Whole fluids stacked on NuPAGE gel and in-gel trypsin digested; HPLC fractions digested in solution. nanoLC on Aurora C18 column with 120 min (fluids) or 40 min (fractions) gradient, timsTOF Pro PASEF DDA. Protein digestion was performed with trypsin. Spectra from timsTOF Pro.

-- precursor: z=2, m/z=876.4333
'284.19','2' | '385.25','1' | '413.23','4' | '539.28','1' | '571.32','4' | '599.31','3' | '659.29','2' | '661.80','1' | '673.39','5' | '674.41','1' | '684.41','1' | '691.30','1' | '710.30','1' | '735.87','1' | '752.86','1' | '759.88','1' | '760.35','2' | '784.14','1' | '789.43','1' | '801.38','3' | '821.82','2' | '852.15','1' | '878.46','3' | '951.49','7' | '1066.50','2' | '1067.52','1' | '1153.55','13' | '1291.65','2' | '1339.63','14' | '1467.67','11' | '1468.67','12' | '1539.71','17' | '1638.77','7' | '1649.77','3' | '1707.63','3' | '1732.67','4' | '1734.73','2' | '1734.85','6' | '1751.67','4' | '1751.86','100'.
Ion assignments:
* 1751.86 = precursor
* 1539.71 = y12
* 1339.63 = y10
* 1153.55 = y9
* 1468.67 = y11
* 951.49 = y7
* 1638.77 = y13
* 673.39 = y5
* 413.23 = b4
* 801.38 = b7
* 599.31 = b5
* 284.19 = b3
* 1066.50 = y8
* 661.80 = y10-NH3^2
* 385.25 = a4
Sequence: IVAEWSDYDQEIKR 0.99
Molecular formula: C78H118N20O26
Monoisotopic mass: 1750.8526 Da
Intensity explained: 76%
Bonds covered: 8 of 13
Measured neutral mass: 1750.852 Da